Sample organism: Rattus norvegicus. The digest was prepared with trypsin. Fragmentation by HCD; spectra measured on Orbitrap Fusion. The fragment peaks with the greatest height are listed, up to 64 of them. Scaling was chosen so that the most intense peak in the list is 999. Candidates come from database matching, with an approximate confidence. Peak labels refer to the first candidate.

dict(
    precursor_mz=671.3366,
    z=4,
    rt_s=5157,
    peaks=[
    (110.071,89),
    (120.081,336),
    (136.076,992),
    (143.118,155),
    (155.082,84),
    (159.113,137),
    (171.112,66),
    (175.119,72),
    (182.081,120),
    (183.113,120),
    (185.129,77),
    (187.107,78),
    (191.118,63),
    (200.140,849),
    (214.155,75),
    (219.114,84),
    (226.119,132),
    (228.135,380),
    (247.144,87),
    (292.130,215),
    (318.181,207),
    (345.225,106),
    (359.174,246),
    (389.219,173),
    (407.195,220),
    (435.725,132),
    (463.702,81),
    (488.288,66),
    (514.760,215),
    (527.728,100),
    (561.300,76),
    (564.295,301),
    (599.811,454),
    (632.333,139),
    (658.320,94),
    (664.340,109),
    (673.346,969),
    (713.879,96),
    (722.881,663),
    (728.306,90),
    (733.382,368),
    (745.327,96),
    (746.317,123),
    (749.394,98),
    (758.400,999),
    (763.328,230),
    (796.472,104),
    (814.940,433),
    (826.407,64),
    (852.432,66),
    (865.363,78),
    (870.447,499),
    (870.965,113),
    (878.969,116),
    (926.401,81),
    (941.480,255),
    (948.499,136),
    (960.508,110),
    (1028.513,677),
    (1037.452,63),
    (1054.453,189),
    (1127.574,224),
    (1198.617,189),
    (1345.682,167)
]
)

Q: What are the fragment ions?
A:
y1 +R 175.119
y3 +GL 345.225
y5 +SE 561.300
y6 +A 632.333
y7 +T 733.382
y8 +H 870.447
y8++ 435.725
y9 +A 941.480
y10 +S 1028.513
y10++ 514.760
y11 +V 1127.574
y11++ 564.295
y12 +A 1198.617
y12++ 599.811
y13 +F 1345.682
y13++ 673.346
y14++ +V 722.881
y15++ +A 758.400
y16++ +I 814.940
y17++ +Q 878.969
y18++ +Y 960.508
b2 +NL 228.135
b3 +M 359.174
b7 763.328
b8 +Y 926.401
b9 +Q 1054.453
y8-H2O 852.432
y13-H2O++ 664.340
y14-H2O++ 713.879
y15-H2O++ 749.394
b7-H2O 745.327
a2 200.140
internal AV-CO 143.118
internal VS-CO 159.113
internal AV 171.112
internal IA 185.129
internal VS 187.107
internal FA-CO 191.118
internal FA 219.114
internal VF 247.144
internal YQ 292.130
internal AVF 318.181
internal AVFA 389.219
imm H 110.071
imm F 120.081
imm Y 136.076

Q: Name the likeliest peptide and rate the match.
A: NLMSSTEYQIAVFAVSAHTASEGLR 99%

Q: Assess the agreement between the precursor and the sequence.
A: The deviation from the calculated m/z of 671.3353 is +2.0 ppm.

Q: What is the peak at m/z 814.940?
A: Peak m/z 814.940 -> y16++: the last 16 residues (IAVFAVSAHTASEGLR), charge 2+.